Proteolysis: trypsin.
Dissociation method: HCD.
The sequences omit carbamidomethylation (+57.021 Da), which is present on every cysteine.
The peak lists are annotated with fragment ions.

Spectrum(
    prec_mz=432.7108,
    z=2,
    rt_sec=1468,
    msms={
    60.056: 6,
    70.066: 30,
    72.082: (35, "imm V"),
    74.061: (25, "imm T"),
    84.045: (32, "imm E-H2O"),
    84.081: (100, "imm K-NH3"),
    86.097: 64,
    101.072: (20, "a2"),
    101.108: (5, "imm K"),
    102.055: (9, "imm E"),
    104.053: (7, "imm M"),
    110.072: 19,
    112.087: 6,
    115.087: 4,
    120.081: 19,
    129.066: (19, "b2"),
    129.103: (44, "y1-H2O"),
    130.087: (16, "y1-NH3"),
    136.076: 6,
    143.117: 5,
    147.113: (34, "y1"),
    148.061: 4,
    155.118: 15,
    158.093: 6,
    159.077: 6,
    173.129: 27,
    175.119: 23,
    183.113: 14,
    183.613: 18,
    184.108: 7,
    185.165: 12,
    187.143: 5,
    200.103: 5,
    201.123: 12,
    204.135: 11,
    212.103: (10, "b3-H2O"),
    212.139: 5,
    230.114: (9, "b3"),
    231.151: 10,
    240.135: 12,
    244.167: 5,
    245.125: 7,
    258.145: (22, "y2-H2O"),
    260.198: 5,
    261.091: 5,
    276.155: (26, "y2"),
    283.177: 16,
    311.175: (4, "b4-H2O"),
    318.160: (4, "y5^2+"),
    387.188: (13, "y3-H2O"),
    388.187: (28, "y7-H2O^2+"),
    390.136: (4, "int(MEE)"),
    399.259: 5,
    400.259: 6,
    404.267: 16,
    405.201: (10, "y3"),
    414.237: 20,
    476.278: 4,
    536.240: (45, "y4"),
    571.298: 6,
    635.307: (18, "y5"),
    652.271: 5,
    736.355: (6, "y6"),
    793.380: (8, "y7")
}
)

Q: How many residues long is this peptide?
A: 8 residues long.

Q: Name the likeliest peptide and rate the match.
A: AGTVMEEK (prob. 0.99)

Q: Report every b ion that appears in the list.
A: b2 and b3.

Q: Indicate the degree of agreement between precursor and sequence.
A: theoretical_mz=432.7102; error=+1.4 ppm.

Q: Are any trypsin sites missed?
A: None.